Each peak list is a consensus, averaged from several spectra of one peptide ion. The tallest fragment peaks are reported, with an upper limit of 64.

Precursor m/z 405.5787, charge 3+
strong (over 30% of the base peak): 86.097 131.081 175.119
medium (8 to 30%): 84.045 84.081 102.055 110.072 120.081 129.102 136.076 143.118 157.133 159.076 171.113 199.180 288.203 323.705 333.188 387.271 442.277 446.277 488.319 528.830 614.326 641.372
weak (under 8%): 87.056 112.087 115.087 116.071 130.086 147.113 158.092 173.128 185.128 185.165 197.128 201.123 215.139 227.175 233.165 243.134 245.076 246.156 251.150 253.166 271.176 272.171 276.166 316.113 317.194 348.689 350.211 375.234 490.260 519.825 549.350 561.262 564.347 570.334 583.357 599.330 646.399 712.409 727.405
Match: SALREGLTVLR
Assignment confidence: confident
Formula: C52H95N17O16; Intensity explained: 57%; Protein match: Glc operon transcriptional activator (glcC, P0ACL5); Position in protein: 46-56; Taxon: Escherichia coli; Stretches of unproven order: L3-G6
Peak annotations:
175.119,y_1
288.203,y_2
387.271,y_3
488.319,y_4
528.830,y_9(2+)
564.347,y_10(2+)
159.076,b_2
614.326,b_6
727.405,b_7
158.092,y_1-NH3
271.176,y_2-NH3
519.825,y_9-H2O(2+)
131.081,a_2
143.118,internal GL-CO
157.133,internal AL-CO
171.113,internal GL
173.128,internal TV-CO
185.128,internal AL
197.128,internal LT-H2O
201.123,internal TV
215.139,internal LT
84.045,E-H2O immonium
86.097,L/I immonium
102.055,E immonium
112.087,R-NH3 immonium

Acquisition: The biological material was derived from Escherichia coli. Fragmented by HCD.